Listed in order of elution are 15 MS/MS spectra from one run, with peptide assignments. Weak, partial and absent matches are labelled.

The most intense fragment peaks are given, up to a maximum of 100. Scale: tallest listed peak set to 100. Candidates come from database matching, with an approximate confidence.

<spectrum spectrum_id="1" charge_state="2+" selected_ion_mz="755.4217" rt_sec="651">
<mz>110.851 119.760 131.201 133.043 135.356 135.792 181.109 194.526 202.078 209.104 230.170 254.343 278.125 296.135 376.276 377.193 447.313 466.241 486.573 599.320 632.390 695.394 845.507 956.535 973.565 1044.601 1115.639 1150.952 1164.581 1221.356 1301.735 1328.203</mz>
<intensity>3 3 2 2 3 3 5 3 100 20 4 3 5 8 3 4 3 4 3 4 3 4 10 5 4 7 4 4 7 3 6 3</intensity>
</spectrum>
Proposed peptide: AHSVAAQGGVNAAK(tmt)
Confidence: 99%
Identified fragments:
181.109	a2+
209.104	b2+
230.170	whole tag
278.125	b3-H2O+
296.135	b3+
376.276	y1+
377.193	b4-H2O+
447.313	y2+
466.241	b5+
632.390	y4+
845.507	y7+
956.535	y8-NH3+
973.565	y8+
1044.601	y9+
1115.639	y10+
1301.735	y12+

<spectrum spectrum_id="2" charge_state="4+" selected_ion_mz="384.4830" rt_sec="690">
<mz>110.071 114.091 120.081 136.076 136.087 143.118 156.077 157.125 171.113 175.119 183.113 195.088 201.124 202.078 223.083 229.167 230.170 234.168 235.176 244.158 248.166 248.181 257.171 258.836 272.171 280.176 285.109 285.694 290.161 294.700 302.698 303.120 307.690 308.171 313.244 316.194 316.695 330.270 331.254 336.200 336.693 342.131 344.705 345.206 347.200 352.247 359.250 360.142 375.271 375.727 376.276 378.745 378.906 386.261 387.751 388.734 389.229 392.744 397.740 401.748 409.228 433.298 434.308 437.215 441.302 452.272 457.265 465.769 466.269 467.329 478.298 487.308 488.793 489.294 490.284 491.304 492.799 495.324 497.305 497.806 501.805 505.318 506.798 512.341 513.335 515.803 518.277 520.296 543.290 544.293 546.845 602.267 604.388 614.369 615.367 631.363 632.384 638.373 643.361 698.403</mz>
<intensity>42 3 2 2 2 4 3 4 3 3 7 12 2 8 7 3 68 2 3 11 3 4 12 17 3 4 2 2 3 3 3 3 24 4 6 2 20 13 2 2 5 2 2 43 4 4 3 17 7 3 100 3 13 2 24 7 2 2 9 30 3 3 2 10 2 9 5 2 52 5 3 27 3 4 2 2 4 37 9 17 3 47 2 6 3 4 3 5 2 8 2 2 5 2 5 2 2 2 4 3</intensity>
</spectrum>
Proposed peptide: (tmt)-KHHGIEVEK(tmt)
Confidence: 50%
Could also be: K(tmt)HHGIEVEK(tmt) 40%
The fragments leave the site open.
Identified fragments for the first candidate:
110.071	immonium H
143.118	internal GI-CO
171.113	internal GI
195.088	internal HG
230.170	whole tag
244.158	y2-H2O++
248.166	b2++
302.698	y3++
307.690	b3-H2O++
308.171	internal HGI
316.695	b3++
330.270	a1+
336.200	b4-H2O++
336.693	b4-NH3++
345.206	b4++
359.250	y1-NH3+
376.276	y1+
392.744	b5-H2O++
401.748	b5++
437.215	internal HGIE
452.272	y6++
457.265	b6-H2O++
466.269	b6++
467.329	a2+
478.298	b2-NH3+
487.308	y2-H2O+
495.324	b2+
505.318	y2+
506.798	b7-H2O++
515.803	b7++
604.388	y3+
614.369	b3-H2O+
632.384	b3+

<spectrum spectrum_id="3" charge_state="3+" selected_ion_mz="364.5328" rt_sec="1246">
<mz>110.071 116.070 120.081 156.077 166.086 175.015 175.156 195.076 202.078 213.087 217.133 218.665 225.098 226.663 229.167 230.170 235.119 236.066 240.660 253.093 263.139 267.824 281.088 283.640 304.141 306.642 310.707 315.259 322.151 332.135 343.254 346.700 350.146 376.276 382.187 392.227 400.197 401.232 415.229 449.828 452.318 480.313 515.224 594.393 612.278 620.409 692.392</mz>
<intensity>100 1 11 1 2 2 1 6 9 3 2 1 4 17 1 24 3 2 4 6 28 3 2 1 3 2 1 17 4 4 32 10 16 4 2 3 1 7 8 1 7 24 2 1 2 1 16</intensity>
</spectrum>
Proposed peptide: (tmt)-IHPDHPF
Confidence: 99%
Identified fragments:
110.071	immonium H
120.081	immonium F
166.086	y1+
213.087	internal PD
225.098	internal DH-CO
230.170	whole tag
235.119	internal HP
240.660	b2++
253.093	internal DH
263.139	y2+
306.642	y5++
315.259	a1+
343.254	b1+
346.700	b4++
350.146	internal HPD
382.187	y3-H2O+
400.197	y3+
415.229	b5++
452.318	a2+
480.313	b2+
515.224	y4+
612.278	y5+
692.392	b4+

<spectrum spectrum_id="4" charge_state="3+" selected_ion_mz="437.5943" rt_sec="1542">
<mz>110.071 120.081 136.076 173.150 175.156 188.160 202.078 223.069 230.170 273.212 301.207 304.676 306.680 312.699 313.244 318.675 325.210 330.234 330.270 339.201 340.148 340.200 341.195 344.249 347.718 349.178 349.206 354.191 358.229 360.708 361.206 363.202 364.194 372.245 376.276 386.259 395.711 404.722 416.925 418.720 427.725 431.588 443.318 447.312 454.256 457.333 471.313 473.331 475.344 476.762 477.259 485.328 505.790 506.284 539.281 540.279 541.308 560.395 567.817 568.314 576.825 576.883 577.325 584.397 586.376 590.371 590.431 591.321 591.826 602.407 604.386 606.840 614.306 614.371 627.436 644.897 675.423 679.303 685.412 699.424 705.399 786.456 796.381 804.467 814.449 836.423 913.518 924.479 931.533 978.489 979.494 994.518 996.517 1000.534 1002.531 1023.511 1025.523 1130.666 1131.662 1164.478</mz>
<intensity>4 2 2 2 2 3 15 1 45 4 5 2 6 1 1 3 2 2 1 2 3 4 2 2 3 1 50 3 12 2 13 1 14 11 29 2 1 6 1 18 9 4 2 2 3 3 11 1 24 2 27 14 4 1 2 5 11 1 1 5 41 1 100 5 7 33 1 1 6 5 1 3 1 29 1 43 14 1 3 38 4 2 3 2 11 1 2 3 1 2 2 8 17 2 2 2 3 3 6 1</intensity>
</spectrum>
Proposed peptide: (tmt)-AALEAEVK(tmt) with a sodium ion in place of a proton (+21.982 Da) (unlocalised)
Confidence: 90%
Identified fragments:
230.170	whole tag
273.212	a1+
301.207	b1+
340.200	y4-H2O++
344.249	a2+
349.206	y4++
372.245	b2+
376.276	y1+
404.722	y5-H2O++
431.588	p-H2O+++
457.333	a3+
475.344	y2+
485.328	b3+
505.790	y7++
586.376	a4+
614.371	b4+
685.412	b5+

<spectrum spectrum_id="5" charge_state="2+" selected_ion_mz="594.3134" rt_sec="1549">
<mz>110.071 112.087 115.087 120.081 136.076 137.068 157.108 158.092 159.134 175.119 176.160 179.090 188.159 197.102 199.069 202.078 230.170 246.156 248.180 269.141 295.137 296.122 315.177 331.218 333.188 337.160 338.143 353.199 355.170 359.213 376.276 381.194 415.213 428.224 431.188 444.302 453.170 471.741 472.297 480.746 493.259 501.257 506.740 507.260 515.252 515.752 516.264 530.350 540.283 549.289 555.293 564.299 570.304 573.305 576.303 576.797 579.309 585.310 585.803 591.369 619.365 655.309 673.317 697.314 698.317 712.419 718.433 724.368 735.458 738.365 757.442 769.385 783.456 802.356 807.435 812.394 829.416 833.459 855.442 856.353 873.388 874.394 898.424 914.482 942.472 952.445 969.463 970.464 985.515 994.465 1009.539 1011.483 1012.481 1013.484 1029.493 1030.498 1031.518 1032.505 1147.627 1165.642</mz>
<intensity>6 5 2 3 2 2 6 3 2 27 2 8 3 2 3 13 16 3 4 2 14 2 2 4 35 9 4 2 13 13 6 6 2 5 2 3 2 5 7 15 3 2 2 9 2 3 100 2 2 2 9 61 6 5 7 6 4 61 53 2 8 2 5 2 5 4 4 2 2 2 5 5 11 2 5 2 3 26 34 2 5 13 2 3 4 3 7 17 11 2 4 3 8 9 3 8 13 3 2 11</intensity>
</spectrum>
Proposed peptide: (tmt)-EIFVDSAR with a sodium ion in place of a proton (+21.982 Da) (unlocalised)
Confidence: 90%
Identified fragments:
112.087	immonium R-NH3
120.081	immonium F
157.108	y1-H2O+
158.092	y1-NH3+
175.119	y1+
230.170	whole tag
246.156	y2+
315.177	y3-H2O+
331.218	a1+
333.188	y3+
359.213	b1+
415.213	y7++
444.302	a2+
453.170	y4-NH3+
472.297	b2+
585.310	p-H2O++
585.803	p-NH3++
591.369	a3+
619.365	b3+
698.317	y6-H2O+
718.433	b4+
812.394	y7-NH3+
829.416	y7+
855.442	b5+
914.482	a6+
942.472	b6+

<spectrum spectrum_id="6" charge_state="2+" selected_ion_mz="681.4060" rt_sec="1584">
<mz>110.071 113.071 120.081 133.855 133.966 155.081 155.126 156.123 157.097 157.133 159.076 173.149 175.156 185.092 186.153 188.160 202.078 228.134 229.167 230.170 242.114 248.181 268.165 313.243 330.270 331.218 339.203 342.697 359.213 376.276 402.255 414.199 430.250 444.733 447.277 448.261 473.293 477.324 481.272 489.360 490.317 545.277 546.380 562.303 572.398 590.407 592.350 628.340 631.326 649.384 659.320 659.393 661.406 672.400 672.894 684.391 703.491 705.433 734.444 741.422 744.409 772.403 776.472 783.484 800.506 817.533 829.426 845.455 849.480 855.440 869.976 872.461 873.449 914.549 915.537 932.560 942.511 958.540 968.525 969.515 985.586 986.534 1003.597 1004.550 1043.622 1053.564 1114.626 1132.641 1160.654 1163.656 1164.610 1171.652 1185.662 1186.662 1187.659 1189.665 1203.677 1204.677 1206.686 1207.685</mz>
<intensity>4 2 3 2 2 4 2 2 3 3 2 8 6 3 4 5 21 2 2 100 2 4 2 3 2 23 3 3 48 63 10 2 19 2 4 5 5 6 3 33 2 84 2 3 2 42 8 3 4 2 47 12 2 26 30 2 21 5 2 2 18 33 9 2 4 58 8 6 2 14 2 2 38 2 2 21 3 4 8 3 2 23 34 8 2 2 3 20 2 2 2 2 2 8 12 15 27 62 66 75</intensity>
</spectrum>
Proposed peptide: (tmt)-EAN(deam)NLTLK(tmt)
Confidence: 99%
Identified fragments:
228.134	internal NL
230.170	whole tag
331.218	a1+
359.213	b1+
376.276	y1+
402.255	a2+
414.199	internal AN(deam)NL
430.250	b2+
489.360	y2+
545.277	b3+
572.398	y3-H2O+
590.407	y3+
631.326	a4+
659.320	b4+
672.400	p-H2O++
672.894	p-NH3++
703.491	y4+
744.409	a5+
772.403	b5+
800.506	y5-NH3+
817.533	y5+
845.455	a6+
855.440	b6-H2O+
873.449	b6+
914.549	y6-H2O+
915.537	y6-NH3+
932.560	y6+
958.540	a7+
968.525	b7-H2O+
969.515	b7-NH3+
985.586	y7-H2O+
986.534	b7+
1003.597	y7+

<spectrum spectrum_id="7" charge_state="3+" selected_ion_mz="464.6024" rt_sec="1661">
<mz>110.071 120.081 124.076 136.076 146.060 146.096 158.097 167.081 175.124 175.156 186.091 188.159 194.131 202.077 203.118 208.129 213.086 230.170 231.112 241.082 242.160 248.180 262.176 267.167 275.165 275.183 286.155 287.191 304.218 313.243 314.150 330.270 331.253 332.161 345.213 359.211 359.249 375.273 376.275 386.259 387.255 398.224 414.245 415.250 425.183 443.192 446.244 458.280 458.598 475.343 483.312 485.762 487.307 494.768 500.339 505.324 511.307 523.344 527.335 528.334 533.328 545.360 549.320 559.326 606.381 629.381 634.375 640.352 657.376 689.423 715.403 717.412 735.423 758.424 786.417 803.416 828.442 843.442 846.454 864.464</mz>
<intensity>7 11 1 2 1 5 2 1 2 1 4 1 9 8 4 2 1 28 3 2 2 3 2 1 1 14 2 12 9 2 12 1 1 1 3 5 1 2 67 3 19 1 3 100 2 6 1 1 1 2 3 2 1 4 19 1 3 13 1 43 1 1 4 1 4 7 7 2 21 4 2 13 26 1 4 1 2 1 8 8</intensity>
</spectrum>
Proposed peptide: (tmt)-GQLEET(-h2o)FK(tmt)
Confidence: 90%
Identified fragments:
120.081	immonium F
203.118	internal T(-h2o)F-CO
213.086	internal ET(-h2o)
230.170	whole tag
231.112	internal T(-h2o)F
262.176	y2++
287.191	b1+
359.211	y4-H2O++
359.249	y1-NH3+
376.275	y1+
387.255	a2+
398.224	b2-NH3+
415.250	b2+
458.598	p-H2O+++
500.339	a3+
511.307	b3-NH3+
523.344	y2+
528.334	b3+
606.381	y3+
629.381	a4+
640.352	b4-NH3+
657.376	b4+
717.412	y4-H2O+
735.423	y4+
758.424	a5+
786.417	b5+
846.454	y5-H2O+
864.464	y5+

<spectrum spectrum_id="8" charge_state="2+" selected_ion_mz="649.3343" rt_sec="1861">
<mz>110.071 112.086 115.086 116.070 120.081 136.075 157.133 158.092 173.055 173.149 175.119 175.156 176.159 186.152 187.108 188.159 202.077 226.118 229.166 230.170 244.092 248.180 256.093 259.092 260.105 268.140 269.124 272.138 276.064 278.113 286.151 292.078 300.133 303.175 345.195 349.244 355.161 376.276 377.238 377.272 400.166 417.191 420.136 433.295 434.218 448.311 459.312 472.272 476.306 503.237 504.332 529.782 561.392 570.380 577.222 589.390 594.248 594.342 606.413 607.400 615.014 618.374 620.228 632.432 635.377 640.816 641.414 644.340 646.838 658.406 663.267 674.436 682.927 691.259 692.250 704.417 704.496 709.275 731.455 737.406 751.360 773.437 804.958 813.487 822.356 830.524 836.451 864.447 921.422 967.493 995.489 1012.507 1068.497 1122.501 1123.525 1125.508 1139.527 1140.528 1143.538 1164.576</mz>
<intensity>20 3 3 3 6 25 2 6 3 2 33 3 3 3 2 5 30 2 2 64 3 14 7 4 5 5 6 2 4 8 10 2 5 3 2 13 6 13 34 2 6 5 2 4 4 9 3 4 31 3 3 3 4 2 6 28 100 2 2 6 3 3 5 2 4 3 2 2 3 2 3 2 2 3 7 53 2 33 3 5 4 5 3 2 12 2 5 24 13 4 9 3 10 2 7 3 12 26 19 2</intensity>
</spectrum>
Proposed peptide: (tmt)-FVLN(deam)C(cam)MQR
Confidence: 99%
Identified fragments:
112.086	immonium R-NH3
120.081	immonium F
158.092	y1-NH3+
175.119	y1+
230.170	whole tag
260.105	internal MQ
276.064	internal N(deam)C(cam)
286.151	y2-NH3+
292.078	internal C(cam)M
303.175	y2+
349.244	a1+
377.238	b1+
417.191	y3-NH3+
420.136	internal C(cam)MQ
434.218	y3+
448.311	a2+
476.306	b2+
561.392	a3+
577.222	y4-NH3+
589.390	b3+
594.248	y4+
640.816	p-NH3++
692.250	y5-NH3+
704.417	b4+
709.275	y5+
822.356	y6+
836.451	a5+
864.447	b5+
921.422	y7+
967.493	a6+
995.489	b6+

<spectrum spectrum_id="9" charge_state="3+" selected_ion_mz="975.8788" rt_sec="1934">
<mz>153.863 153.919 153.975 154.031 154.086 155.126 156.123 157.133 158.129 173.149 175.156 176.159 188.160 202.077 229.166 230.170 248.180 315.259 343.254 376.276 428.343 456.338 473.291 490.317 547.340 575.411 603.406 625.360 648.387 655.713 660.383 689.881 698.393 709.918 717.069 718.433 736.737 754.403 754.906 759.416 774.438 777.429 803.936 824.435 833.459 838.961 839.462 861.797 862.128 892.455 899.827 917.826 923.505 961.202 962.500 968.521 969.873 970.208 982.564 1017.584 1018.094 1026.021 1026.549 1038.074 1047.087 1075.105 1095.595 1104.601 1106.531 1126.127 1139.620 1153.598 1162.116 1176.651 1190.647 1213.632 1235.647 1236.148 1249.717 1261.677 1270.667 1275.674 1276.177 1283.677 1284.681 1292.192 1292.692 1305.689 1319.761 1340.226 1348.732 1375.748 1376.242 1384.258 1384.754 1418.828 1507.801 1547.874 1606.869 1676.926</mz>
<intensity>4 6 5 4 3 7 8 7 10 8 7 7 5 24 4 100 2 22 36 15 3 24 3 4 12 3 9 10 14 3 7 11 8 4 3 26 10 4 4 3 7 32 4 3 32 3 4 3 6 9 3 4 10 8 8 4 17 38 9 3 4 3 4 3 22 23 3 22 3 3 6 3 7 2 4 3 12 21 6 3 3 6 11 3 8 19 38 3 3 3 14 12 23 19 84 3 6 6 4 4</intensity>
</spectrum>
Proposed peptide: no confident match

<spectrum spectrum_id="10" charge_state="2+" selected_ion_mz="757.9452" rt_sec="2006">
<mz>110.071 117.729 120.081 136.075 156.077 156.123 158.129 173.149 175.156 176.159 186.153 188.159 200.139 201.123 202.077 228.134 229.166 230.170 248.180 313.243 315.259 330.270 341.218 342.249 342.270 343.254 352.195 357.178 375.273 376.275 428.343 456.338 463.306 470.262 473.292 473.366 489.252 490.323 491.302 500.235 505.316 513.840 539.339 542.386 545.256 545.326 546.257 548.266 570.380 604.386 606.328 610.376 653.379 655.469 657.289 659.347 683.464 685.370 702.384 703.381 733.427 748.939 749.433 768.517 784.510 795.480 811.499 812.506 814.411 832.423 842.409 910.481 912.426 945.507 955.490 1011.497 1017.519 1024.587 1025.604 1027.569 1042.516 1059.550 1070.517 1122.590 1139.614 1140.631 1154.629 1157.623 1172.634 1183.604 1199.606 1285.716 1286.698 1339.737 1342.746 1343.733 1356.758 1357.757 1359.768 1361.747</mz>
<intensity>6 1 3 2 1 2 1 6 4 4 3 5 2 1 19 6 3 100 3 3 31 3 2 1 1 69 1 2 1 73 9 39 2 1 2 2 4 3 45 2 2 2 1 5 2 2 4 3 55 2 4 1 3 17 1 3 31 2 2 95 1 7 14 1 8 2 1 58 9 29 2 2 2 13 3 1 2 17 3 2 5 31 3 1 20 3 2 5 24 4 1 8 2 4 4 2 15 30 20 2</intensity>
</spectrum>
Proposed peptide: (tmt)-LINIEPDDK(tmt)
Confidence: 99%
Identified fragments:
200.139	internal IN-CO
228.134	internal IN
230.170	whole tag
315.259	a1+
341.218	internal INI
343.254	b1+
352.195	y4++
357.178	internal NIE
376.275	y1+
428.343	a2+
456.338	b2+
470.262	internal INIE
473.292	y2-H2O+
491.302	y2+
542.386	a3+
570.380	b3+
606.328	y3+
655.469	a4+
683.464	b4+
685.370	y4-H2O+
703.381	y4+
748.939	p-H2O++
749.433	p-NH3++
784.510	a5+
795.480	b5-NH3+
812.506	b5+
814.411	y5-H2O+
832.423	y5+
945.507	y6+
1024.587	b7+
1042.516	y7-NH3+
1059.550	y7+
1122.590	b8-NH3+
1139.614	b8+
1154.629	y8-H2O+
1172.634	y8+

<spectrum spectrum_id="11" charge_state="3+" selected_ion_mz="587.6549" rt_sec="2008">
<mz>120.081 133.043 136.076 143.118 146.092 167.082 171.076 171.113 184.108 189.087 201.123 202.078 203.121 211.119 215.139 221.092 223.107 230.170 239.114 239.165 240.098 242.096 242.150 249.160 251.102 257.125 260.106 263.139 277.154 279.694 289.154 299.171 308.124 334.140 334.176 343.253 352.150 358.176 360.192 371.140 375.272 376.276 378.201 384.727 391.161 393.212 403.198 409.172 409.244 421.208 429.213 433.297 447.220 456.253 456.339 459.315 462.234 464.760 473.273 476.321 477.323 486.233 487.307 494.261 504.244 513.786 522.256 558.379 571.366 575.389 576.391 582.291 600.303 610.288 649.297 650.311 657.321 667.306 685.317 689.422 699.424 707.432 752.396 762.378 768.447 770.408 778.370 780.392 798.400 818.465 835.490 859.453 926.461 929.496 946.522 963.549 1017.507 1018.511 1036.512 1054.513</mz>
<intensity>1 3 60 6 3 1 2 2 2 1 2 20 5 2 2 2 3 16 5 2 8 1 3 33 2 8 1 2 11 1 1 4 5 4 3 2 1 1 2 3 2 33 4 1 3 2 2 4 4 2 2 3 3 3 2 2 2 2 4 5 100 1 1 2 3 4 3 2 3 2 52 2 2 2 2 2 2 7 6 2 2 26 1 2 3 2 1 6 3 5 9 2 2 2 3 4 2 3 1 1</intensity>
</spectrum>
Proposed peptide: YLTSYGIQQMVTK(tmt)
Confidence: 99%
Identified fragments:
136.076	immonium Y
143.118	internal GI-CO
171.076	internal TS-H2O
171.113	internal GI
189.087	internal TS
201.123	internal VT
215.139	internal LT
221.092	internal YG
223.107	internal SY-CO
230.170	whole tag
239.165	y2++
242.150	internal IQ
249.160	a2+
251.102	internal SY
257.125	internal QQ
260.106	internal QM
277.154	b2+
279.694	y3-H2O++
299.171	internal GIQ
308.124	internal SYG
334.140	internal TSY-H2O
334.176	internal YGI
352.150	internal TSY
360.192	b3-H2O+
376.276	y1+
378.201	b3+
409.172	internal TSYG
409.244	y5-H2O++
421.208	internal SYGI
447.220	b4-H2O+
459.315	y2-H2O+
462.234	internal YGIQ
473.273	y6-H2O++
477.323	y2+
558.379	y3-H2O+
576.391	y3+
610.288	b5-H2O+
657.321	a6+
667.306	b6-H2O+
685.317	b6+
689.422	y4-H2O+
707.432	y4+
770.408	a7+
780.392	b7-H2O+
798.400	b7+
818.465	y5-NH3+
835.490	y5+
926.461	b8+
946.522	y6-NH3+
963.549	y6+
1036.512	b9-H2O+
1054.513	b9+

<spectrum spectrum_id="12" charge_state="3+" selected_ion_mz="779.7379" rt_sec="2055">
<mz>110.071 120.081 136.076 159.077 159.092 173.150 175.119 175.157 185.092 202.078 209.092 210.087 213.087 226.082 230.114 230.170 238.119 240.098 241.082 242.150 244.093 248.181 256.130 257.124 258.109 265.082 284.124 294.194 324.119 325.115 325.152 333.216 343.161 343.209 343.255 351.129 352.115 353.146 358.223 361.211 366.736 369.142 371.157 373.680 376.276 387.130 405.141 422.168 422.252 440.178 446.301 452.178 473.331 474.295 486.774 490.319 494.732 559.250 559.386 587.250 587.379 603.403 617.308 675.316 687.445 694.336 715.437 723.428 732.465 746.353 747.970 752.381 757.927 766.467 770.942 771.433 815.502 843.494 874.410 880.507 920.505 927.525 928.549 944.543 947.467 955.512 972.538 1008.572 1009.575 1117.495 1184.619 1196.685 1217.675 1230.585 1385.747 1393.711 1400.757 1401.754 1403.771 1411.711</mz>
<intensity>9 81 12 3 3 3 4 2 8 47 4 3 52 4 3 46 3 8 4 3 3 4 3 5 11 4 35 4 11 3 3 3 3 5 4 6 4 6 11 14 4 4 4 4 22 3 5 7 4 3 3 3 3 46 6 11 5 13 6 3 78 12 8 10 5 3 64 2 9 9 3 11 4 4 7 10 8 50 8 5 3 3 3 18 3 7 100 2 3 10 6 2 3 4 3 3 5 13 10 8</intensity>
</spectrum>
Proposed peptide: (tmt)-DNSEAQNELVQNYLNK(tmt)
Confidence: 90%
Identified fragments:
136.076	immonium Y
230.170	whole tag
376.276	y1+
490.319	y2+
603.403	y3+
675.316	b4+
746.353	b5+
766.467	y4+
874.410	b6+
880.507	y5+
1008.572	y6+
1117.495	b8+
1230.585	b9+

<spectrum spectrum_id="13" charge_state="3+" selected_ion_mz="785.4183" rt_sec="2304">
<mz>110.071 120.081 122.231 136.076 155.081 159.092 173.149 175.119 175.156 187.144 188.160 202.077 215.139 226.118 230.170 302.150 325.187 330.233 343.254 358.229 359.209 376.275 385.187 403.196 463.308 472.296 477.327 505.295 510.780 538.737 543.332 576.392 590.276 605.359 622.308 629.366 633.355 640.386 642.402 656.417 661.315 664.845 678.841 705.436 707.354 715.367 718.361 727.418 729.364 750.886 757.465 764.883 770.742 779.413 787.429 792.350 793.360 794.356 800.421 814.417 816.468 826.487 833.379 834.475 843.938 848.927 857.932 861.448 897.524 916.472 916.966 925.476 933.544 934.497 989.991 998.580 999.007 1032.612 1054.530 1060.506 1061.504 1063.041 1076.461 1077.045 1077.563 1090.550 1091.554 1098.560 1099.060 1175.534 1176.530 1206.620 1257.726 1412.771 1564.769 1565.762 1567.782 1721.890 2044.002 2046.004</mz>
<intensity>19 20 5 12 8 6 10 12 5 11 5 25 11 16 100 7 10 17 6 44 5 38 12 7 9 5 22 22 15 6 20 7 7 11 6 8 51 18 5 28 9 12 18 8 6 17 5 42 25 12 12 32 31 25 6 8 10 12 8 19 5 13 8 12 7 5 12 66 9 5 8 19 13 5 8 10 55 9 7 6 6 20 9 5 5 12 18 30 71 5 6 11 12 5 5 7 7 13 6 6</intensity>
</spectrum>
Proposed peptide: (tmt)-QFQPGFTLGETAVSYTK(tmt) and a sodium ion in place of a proton (+21.982 Da), position not fixed by the fragments
Confidence: 90%
Identified fragments:
120.081	immonium F
136.076	immonium Y
230.170	whole tag
302.150	internal PGF
330.233	a1+
358.229	b1+
376.275	y1+
403.196	internal PGFT
477.327	y2+
505.295	b2+
605.359	a3+
633.355	b3+
640.386	y3+
727.418	y4+
779.413	p-H2O+++
787.429	b5+
826.487	y5+
861.448	y14++
897.524	y6+
916.966	y15-NH3++
925.476	y15++
934.497	b6+
998.580	y7+
999.007	y16++
1206.620	y9+
1721.890	y14+

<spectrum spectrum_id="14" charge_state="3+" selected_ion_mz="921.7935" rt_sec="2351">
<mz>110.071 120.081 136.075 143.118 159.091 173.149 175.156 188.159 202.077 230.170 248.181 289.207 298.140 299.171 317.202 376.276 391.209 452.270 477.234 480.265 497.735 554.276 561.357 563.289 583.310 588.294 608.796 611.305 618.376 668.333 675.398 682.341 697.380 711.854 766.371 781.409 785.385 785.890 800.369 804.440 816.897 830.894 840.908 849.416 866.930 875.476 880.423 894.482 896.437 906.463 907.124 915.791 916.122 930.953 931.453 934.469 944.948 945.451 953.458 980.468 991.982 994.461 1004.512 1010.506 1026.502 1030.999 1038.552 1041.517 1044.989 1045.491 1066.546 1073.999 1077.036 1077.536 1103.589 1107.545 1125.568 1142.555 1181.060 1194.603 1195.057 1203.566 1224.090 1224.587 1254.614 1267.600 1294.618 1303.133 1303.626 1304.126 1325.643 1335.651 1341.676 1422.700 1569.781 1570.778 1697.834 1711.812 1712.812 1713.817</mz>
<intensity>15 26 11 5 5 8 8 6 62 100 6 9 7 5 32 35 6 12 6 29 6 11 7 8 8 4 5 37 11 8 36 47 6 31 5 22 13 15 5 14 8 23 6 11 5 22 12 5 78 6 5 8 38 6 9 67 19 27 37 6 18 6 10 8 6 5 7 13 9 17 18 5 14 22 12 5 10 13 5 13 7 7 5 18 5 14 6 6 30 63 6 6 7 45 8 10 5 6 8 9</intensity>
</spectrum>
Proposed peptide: (tmt)-SYMAVDGIQFPAEVEAEGGGQK(tmt) with a sodium ion in place of a proton (+21.982 Da) (unlocalised)
Confidence: 90%
Identified fragments:
120.081	immonium F
136.075	immonium Y
230.170	whole tag
289.207	a1+
299.171	internal GIQ
317.202	b1+
376.276	y1+
452.270	a2+
480.265	b2+
561.357	y3+
583.310	a3+
611.305	b3+
618.376	y4+
675.398	y5+
682.341	b4+
711.854	y12++
781.409	b5+
785.385	y13++
785.890	y13++ 13C
804.440	y6+
840.908	y14-NH3++
849.416	y14++
875.476	y7+
896.437	b6+
915.791	p-H2O+++
916.122	p-NH3+++
934.469	y16++
953.458	b7+
991.982	y17++
1004.512	y8+
1038.552	a8+
1041.517	y18++
1066.546	b8+
1077.036	y19++
1077.536	y19++ 13C
1103.589	y9+
1142.555	y20++
1194.603	b9+
1224.090	y21++
1254.614	y10+
1325.643	y11+
1341.676	b10+
1422.700	y12+
1569.781	y13+
1570.778	y13+ 13C
1697.834	y14+

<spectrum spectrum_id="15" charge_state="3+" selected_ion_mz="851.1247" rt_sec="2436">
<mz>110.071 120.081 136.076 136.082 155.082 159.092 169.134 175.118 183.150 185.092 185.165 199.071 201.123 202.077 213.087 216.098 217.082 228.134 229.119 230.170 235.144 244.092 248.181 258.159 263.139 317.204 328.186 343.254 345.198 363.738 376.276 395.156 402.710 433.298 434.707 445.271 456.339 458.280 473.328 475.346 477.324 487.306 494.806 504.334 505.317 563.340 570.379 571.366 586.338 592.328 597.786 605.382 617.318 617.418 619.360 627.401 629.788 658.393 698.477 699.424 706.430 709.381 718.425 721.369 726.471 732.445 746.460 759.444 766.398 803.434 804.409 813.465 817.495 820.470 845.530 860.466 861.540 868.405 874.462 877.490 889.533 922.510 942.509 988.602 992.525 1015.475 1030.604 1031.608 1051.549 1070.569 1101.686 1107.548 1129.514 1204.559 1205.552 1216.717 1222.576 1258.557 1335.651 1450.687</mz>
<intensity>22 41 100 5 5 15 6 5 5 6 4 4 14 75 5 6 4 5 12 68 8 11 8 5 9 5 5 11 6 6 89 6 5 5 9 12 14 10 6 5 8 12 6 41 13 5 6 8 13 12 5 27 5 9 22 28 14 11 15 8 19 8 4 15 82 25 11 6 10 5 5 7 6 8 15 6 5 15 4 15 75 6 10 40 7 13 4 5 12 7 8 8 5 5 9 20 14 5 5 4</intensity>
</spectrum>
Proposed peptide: (tmt)-LINGVYVIDIDDN(deam)GNTTQK(tmt)
Confidence: 99%
Identified fragments:
136.076	immonium Y
201.123	internal ID-CO
216.098	internal NT
228.134	internal IN
229.119	internal ID
230.170	whole tag
235.144	internal VY-CO
263.139	internal VY
328.186	internal VID
343.254	b1+
376.276	y1+
456.339	b2+
487.306	y2-NH3+
504.334	y2+
570.379	b3+
605.382	y3+
627.401	b4+
698.477	a5+
706.430	y4+
726.471	b5+
820.470	y5+
860.466	y6-NH3+
861.540	a6+
877.490	y6+
889.533	b6+
988.602	b7+
992.525	y7+
1101.686	b8+
1107.548	y8+
1204.559	y9-H2O+
1205.552	y9-NH3+
1216.717	b9+
1222.576	y9+
1335.651	y10+
1450.687	y11+

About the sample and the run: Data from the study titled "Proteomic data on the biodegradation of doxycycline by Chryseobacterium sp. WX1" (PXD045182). The sample is from Chryseobacterium sp. P567. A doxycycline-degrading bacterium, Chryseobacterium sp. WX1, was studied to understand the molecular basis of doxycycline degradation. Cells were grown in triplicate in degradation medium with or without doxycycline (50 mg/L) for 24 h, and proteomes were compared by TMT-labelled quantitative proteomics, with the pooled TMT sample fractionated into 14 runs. Conditions of this sample: strain: WX1; material: cells; time: 24 h; medium: doxycycline degradation medium. Proteins were digested with trypsin. Data were collected with HCD fragmentation on Orbitrap Exploris 480.